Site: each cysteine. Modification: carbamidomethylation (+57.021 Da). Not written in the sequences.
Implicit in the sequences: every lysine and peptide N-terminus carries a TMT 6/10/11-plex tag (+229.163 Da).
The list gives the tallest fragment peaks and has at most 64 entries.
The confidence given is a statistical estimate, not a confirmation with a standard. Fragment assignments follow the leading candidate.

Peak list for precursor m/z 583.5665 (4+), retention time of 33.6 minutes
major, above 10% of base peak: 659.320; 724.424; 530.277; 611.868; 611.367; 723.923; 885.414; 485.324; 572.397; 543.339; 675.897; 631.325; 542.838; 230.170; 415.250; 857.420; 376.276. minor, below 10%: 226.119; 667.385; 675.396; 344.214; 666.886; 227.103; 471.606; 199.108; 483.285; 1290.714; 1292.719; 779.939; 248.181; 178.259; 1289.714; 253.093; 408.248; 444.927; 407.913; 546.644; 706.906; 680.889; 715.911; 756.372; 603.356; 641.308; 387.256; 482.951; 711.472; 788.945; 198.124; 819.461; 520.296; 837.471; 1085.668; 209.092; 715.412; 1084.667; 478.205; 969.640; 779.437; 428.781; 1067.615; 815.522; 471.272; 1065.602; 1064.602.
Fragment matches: 376.28 = y1; 572.40 = y3; 428.78 = y5^2; 969.64 = y6; 485.32 = y6^2; 1084.67 = y7; 542.84 = y7^2; 611.37 = y8^2; 407.91 = y8^3; 675.40 = y9^2; 723.92 = y10^2; 482.95 = y10^3; 344.21 = b1; 415.25 = b2; 530.28 = b3; 659.32 = b4; 756.37 = b5; 885.41 = b6; 711.47 = y4-17; 666.89 = y9-17^2; 715.41 = y10-17^2; 779.44 = y11-18^2; 641.31 = b4-18; 387.26 = a2; 631.33 = a4; 857.42 = a6; 198.12 = PQ-28 internal; 199.11 = EP-28 internal; 209.09 = EP-18 internal; 226.12 = PQ internal; 227.10 = EP internal; 253.09 = HD internal; 478.21 = PQHD internal; 230.17 = cleaved tag; 408.25 = y8^3 isotope; 543.34 = y7^2 isotope; 611.87 = y8^2 isotope; 667.39 = y9-17^2 isotope; 715.91 = y10-17^2 isotope; 1085.67 = y7 isotope
Likeliest peptide: NADEPEPQHDLQRPVK
Conf.: high, 99%
Modified residues: only the fixed ones; Calculated mass: 2330.2385 Da; Precursor error: -0.7 ppm; Backbone bonds with an ion: 13 of 15

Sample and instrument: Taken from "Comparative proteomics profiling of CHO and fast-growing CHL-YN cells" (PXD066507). Sample origin: Cricetulus griseus. Sample conditions: tmt channels: CHO-K1-IgG cells, CHL-YN-IgG cells, lung tissue (triplicates); fraction: 23. Protease used: trypsin. Instrument = Orbitrap Fusion Lumos; fragmentation = HCD.